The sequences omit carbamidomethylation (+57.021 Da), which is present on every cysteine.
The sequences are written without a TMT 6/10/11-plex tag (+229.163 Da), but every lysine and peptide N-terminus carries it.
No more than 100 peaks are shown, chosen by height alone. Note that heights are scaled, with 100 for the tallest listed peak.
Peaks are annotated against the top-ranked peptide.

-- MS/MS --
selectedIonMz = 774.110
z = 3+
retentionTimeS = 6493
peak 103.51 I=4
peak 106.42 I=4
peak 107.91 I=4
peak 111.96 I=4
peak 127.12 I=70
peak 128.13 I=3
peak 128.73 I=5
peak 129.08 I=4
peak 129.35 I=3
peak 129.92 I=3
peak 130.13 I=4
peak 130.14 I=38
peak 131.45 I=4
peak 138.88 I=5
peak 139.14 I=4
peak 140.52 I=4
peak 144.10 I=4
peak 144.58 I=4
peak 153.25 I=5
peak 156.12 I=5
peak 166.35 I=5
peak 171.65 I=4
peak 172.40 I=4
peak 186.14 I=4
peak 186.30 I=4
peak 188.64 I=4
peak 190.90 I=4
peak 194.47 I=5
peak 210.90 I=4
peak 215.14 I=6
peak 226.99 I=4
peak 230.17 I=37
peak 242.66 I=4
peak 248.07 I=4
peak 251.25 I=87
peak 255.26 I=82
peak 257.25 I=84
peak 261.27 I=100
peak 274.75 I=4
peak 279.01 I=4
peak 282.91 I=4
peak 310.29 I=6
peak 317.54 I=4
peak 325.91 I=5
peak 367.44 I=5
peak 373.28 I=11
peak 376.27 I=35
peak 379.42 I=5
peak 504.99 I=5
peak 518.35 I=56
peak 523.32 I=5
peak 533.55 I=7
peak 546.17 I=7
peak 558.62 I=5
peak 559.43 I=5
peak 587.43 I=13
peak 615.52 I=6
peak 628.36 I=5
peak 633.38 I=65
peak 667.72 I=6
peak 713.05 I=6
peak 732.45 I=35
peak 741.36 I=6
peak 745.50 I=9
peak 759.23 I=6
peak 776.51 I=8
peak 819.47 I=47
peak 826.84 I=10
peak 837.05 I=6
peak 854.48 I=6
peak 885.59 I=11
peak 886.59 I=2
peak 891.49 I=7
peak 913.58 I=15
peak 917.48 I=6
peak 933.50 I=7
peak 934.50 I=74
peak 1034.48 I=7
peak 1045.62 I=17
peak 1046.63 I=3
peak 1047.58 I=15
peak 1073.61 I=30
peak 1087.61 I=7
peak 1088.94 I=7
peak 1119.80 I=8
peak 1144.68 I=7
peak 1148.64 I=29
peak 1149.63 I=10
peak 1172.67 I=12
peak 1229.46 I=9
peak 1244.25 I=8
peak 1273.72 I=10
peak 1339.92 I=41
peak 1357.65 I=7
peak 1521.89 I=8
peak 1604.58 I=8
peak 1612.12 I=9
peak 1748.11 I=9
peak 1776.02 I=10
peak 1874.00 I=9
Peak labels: 127.12 (tag reporter) | 128.13 (tag reporter) | 130.13 (tag reporter) | 130.14 (tag reporter) | 188.64 (y1(2+)) | 230.17 (tag ion) | 376.27 (y1) | 518.35 (y3) | 559.43 (a1) | 587.43 (b1) | 628.36 (b8-18(2+)) | 633.38 (y4) | 732.45 (y5) | 745.50 (b3) | 819.47 (y6) | 885.59 (a5) | 886.59 (a5+i) | 913.58 (b5) | 917.48 (y7-17) | 934.50 (y7) | 1045.62 (a6) | 1046.63 (a6+i) | 1047.58 (y8) | 1073.61 (b6) | 1144.68 (a7) | 1148.64 (y9) | 1149.63 (y9+i) | 1172.67 (b7) | 1273.72 (b8) | 1874.00 (b14)
Possible sequences: {"KTGPACVTLDSVDAAK": "near certain"}
Mods: only the fixed ones | Chemical formula: C92[13C]12H177N22[15N]3O31S | Monoisotopic mass: 2319.3077 Da | Intensity explained: 47% | Bonds covered: 13 of 15 | Stretches of unproven order: T2-G3, P4-A5

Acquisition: Material from Mytilus galloprovincialis was analysed. Recorded for this sample: run type: fraction series; material: gills; mixed conditions: control, solvent control (acetone) and TDCPP 10 µg/L at 7 and 28 days; extract: high pH reversed-phase peptide fraction; fraction: fraction 5. The digesting enzyme was trypsin. The mass spectrometer was LTQ Orbitrap Elite.